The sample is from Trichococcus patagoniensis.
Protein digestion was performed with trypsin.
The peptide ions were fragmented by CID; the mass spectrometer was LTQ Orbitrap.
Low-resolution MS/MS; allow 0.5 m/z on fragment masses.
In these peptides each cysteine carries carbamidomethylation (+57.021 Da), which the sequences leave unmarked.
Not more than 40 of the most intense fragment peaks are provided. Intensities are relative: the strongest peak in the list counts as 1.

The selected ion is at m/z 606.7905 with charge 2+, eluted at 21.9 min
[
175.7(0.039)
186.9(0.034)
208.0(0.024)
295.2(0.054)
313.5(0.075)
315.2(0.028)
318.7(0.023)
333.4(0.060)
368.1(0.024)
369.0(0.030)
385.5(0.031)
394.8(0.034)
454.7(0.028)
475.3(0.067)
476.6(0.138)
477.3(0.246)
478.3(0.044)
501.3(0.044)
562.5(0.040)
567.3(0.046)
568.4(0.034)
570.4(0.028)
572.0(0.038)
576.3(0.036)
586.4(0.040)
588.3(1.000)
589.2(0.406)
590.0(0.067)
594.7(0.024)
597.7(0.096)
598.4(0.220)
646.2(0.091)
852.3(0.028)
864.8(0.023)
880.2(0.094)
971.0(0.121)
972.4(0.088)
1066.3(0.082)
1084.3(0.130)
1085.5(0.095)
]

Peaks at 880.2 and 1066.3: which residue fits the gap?
Gap of 186.1 observed, consistent with residue mass 186.1 for tryptophan (W).

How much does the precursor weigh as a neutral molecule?
Neutral mass: 1211.566 Da; formula: (m/z − 1.00728) × 2.

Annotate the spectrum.
y4 = 567.3, y7 = 971.0, y8 = 1084.3, b5 = 646.2, b7 = 880.2, b8 = 1066.3, y7-H2O++ = 477.3, a7 = 852.3, precursor-H2O++ = 597.7

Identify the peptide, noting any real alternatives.
KLCEDYAWK
Conf.: firm, 99%

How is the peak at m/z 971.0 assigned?
Ion: y7. m/z: 971.0. Corresponds to the last 7 residues (CEDYAWK), charge 1+.

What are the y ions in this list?
y4, y7 and y8.

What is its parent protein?
Isoleucine--tRNA ligase (ileS, A0A2T5IR36), residues 122 to 130.